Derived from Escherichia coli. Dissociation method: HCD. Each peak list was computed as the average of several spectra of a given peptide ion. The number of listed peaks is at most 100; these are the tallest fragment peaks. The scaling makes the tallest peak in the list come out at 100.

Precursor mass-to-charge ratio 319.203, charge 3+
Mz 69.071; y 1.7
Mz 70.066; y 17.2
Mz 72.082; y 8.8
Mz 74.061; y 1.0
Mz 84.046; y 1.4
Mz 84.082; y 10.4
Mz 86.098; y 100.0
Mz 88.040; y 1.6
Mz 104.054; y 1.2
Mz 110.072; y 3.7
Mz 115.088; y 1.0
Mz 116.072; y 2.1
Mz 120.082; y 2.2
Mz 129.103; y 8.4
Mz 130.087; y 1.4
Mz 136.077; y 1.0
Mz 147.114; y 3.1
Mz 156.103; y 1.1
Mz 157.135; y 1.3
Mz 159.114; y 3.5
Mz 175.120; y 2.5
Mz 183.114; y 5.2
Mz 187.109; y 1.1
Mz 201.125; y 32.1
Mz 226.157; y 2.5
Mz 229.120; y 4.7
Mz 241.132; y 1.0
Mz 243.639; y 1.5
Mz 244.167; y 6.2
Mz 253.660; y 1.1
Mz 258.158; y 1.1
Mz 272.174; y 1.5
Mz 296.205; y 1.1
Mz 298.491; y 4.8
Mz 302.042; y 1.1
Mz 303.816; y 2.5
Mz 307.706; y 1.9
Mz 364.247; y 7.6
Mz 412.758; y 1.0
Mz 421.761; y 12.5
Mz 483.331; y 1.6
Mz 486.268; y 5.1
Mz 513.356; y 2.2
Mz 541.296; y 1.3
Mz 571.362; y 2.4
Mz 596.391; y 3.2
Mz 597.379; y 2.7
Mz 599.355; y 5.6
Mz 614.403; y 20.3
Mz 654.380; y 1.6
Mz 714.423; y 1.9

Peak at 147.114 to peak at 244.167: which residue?
Gap: 97.053 | Match: proline (P) | Residue mass: 97.053

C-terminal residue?
Lysine (K).

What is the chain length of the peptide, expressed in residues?
Its length is 8 residues.

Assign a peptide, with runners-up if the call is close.
LDITRLPK
Confidence: firm

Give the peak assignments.
- imm. P, 70.066
- y1²⁺, 74.061
- imm. K-NH3, 84.082
- imm. L/I, 86.098
- imm. D, 88.040
- y1-H2O, 129.103
- y1-NH3, 130.087
- y1, 147.114
- a2, 201.125
- y2-H2O, 226.157
- b2, 229.120
- y2, 244.167
- internal TR, 258.158
- y5²⁺, 307.706
- y6²⁺, 364.247
- y7-H2O²⁺, 412.758
- y7²⁺, 421.761
- internal DITR, 486.268
- y4, 513.356
- a5, 571.362
- y5-H2O, 596.391
- y5-NH3, 597.379
- b5, 599.355
- y5, 614.403

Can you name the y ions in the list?
y1, y2, y4, y5, y6 and y7.

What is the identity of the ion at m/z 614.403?
m/z 614.403 is y5: the last 5 residues (TRLPK), charge 1+.